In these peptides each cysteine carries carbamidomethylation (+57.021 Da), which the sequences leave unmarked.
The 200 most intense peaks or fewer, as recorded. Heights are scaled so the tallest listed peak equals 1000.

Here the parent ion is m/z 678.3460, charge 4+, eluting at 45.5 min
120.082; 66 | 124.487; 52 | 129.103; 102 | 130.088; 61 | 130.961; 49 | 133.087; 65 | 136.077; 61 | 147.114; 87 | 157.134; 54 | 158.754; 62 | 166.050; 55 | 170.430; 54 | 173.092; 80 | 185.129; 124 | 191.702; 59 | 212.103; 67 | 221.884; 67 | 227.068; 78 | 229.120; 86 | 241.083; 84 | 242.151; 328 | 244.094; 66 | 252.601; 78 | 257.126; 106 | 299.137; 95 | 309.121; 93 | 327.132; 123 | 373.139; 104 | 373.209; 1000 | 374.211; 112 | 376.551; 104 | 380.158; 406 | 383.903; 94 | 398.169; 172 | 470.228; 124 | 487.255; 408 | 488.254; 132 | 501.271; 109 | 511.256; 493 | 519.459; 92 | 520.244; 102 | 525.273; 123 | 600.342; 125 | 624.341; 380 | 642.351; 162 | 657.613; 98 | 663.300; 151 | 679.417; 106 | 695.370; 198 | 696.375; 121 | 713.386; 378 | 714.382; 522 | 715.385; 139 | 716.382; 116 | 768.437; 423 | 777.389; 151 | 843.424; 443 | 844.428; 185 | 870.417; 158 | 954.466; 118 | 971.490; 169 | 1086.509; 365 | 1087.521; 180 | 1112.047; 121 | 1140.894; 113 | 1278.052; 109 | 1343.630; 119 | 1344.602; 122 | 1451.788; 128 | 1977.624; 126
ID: EAGSALLALQQTALQEDQENINPEK 0.90
Modifications: none; Precursor mass error: +3.4 ppm; Backbone bonds with an ion: 11 of 24; Protein match: Cyclin-A2 (CCNA2, P20248); Residues: 13-37; Measured neutral mass: 2709.355 Da; Residues the ladder does not order: E1-L7, L9-L14, Q15-E16, P23-E24
Labelled peaks:
129.103,y1-H2O
130.088,y1-NH3
147.114,y1
157.134,int(AL-CO)
173.092,a2
185.129,int(AL)
212.103,int(NP)
242.151,int(LQ)
244.094,int(DQ)
257.126,int(QQ)
327.132,b4-H2O
373.139,int(QED)
373.209,y3
374.211,y3 M+1
398.169,b5-H2O
470.228,y4-NH3
487.255,y4
488.254,y4 M+1
511.256,b6-H2O
600.342,y5
624.341,b7-H2O
642.351,b7
663.300,y11-H2O++
695.370,b8-H2O
696.375,b8-H2O M+1
713.386,b8
714.382,y6
715.385,y6 M+1
716.382,y6 M+2
843.424,y7
844.428,y7 M+1
870.417,y15-NH3++
954.466,y8-NH3
971.490,y8
1086.509,y9
1087.521,y9 M+1
1343.630,y11

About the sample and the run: The sample was sourced from Homo sapiens. Enzymatic digestion was performed using trypsin. Which fragmentation method? HCD.